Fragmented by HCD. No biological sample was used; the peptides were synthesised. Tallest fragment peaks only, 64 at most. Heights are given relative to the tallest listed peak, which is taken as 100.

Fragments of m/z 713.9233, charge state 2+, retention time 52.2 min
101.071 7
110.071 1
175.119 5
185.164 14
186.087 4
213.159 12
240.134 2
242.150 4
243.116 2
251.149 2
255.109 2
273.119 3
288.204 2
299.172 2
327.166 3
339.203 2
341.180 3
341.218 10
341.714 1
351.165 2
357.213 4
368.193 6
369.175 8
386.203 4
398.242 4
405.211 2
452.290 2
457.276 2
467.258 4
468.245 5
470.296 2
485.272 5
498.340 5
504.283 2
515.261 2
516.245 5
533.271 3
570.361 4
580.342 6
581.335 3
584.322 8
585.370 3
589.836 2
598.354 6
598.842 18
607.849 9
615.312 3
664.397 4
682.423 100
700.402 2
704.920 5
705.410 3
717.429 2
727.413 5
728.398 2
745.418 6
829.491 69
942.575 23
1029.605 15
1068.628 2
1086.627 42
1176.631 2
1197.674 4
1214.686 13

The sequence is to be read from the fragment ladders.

The precursor m/z of 713.9233 at charge 2+ translates to a neutral mass of 1425.832 Da.

y series, reading in from the C-terminus, initial value water plus a proton (19.018):
y1 175.119: +156.101 = R
y2 288.204: +113.085 = L/I
y4 498.340: +210.136 = possibly L/I + P (order not shown)
y5 585.370: +87.030 = S
y6 682.423: +97.053 = P
y7 829.491: +147.068 = F
y8 942.575: +113.084 = L/I
y9 1029.605: +87.030 = S
y10 1086.627: +57.022 = G
y11 1214.686: +128.059 = Q
Going from the last y ion to the whole peptide (MH+): 212.15 = possibly L/I + V (order not shown)

Starting from a proton (1.007), the b series reads from the N-terminus:
b2 213.159: +212.152 = possibly L/I + V (order not shown)
b3 341.218: +128.059 = Q
b4 398.242: +57.024 = G
b5 485.272: +87.030 = S
b6 598.354: +113.082 = L/I
b7 745.418: +147.064 = F

Reading, N- to C-terminus: [gap 212.152]QGSLFPS[gap 210.136]LR (unresolved stretches are given as masses). L stands for leucine or isoleucine, which have the same mass.

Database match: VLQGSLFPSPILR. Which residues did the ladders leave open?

212.152: VL, 212.152 by calculation
210.136: PI, 210.137 by calculation
Total: 1425.834 Da calculated, 1425.832 Da from the precursor.

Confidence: 99%
Peak identities:
- Imm-Q, 101.071
- y1, 175.119
- a2, 185.164
- internal QG, 186.087
- b2, 213.159
- internal LQ, 242.150
- internal QGS-H2O, 255.109
- internal QGS, 273.119
- y2, 288.204
- internal LQG, 299.172
- b3, 341.218
- y6++, 341.714
- internal LQGS, 386.203
- b4, 398.242
- internal GSLF, 405.211
- a5, 457.276
- b5-H2O, 467.258
- b5-NH3, 468.245
- b5, 485.272
- y4, 498.340
- a6, 570.361
- b6-H2O, 580.342
- y5, 585.370
- b6, 598.354
- y11-H2O++, 598.842
- y11++, 607.849
- y6, 682.423
- prec-H2O++, 704.920
- prec-NH3++, 705.410
- a7, 717.429
- b7-H2O, 727.413
- b7-NH3, 728.398
- b7, 745.418
- y7, 829.491
- y8, 942.575
- y9, 1029.605
- y10-H2O, 1068.628
- y10, 1086.627
- y11, 1214.686